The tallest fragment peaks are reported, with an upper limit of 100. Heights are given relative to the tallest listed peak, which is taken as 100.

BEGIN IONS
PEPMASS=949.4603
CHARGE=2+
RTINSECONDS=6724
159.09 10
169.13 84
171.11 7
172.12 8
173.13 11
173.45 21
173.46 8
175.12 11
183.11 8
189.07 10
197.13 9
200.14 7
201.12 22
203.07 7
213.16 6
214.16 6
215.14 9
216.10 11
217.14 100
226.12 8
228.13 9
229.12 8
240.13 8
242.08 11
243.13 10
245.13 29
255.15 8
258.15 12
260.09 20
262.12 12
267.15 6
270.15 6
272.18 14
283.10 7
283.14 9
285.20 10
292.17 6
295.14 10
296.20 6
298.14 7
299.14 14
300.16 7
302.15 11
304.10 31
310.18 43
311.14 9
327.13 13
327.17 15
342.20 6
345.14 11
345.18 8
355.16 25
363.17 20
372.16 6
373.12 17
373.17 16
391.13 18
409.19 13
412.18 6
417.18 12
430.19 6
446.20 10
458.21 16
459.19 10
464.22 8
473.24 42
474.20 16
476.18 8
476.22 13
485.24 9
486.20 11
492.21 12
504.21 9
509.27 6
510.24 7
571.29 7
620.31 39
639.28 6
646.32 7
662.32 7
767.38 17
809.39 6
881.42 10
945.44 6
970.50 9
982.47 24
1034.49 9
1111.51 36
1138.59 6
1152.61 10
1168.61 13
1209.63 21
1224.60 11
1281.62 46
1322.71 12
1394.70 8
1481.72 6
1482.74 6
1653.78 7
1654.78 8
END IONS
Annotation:
* 310.18 = y2 +YK
* 473.24 = y3 +Y
* 620.31 = y4 +F
* 767.38 = y5 +F
* 881.42 = y6 +N
* 982.47 = y7 +T
* 1111.51 = y8 +E
* 1224.60 = y9 +I
* 1281.62 = y10 +G
* 1394.70 = y11 +L
* 1481.72 = y12 +S
* 1653.78 = y14 +GD
* 245.13 = b2 +IM
* 302.15 = b3 +G
* 417.18 = b4 +D
* 504.21 = b5 +S
* 292.17 = y2-H2O
* 486.20 = b5-H2O
* 217.14 = a2
* 476.22 = a5
* 240.13 = internal SLG-H2O
* 242.08 = internal GDS-H2O
* 258.15 = internal SLG
* 260.09 = internal GDS
* 300.16 = internal GIE
* 304.10 = internal MGD
* 327.13 = internal ETN-H2O
* 345.14 = internal ETN
* 363.17 = internal TNF
* 373.17 = internal GDSL
* 391.13 = internal MGDS
* 409.19 = internal NFF
* 458.21 = internal FFY
* 474.20 = internal FYY
* 492.21 = internal ETNF
* 510.24 = internal TNFF
* 1654.78 = y14 M+1
Possible identities: {"IMGDSLGIETNFFYYK": 0.99}
Chemical formula: C89H128N18O26S; Calculated monoisotopic mass: 1896.8968 Da; Share of listed intensity explained: 52%; Bond coverage: 13 of 15; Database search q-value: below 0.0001; Measured neutral mass: 1896.906 Da

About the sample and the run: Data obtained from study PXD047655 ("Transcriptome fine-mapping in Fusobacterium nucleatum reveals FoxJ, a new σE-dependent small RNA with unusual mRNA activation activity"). Biological source: Fusobacterium nucleatum subsp. nucleatum ATCC 23726. The peptides result from digestion with trypsin. Spectra were recorded on Orbitrap Fusion using HCD fragmentation.